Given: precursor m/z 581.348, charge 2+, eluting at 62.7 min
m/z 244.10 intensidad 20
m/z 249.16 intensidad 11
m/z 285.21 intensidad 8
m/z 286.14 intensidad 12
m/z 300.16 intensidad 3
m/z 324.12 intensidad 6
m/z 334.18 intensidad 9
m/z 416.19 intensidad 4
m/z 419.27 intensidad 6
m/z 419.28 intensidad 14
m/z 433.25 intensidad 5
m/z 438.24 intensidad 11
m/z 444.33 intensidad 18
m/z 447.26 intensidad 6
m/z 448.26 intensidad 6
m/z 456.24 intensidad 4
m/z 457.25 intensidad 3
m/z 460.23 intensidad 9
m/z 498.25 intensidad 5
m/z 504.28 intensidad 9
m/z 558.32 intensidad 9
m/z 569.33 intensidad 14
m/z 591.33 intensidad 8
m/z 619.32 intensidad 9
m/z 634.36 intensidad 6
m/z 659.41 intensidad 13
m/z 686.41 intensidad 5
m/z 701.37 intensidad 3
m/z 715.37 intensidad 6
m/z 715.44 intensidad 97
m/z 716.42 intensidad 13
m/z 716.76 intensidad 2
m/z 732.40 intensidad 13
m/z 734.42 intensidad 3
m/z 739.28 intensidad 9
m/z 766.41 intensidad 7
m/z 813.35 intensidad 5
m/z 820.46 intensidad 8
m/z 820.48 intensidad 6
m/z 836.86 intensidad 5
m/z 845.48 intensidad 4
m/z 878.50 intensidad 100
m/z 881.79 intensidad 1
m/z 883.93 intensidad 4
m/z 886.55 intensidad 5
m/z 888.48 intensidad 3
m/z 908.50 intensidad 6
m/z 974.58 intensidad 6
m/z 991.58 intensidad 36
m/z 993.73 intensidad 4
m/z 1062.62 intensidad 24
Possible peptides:
1) VALYGVDALIK (high)
Modified residues: none
Formula: C55H92N12O15
Monoisotopic mass: 1160.6805 Da
Matched peaks: 878.50 y8, 715.44 y7, 991.58 y9, 1062.62 y10, 504.28 b5, 419.27 a4, 447.26 b4, 433.25 LYGV internal, 300.16 DAL internal

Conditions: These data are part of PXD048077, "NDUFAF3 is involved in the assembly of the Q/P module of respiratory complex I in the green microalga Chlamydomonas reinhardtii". The origin of the sample is Chlamydomonas reinhardtii. Experimental condition: material: purified mitochondria; extract: immunoprecipitation eluate. The proteins underwent trypsin digestion. Analysis was carried out on Q Exactive.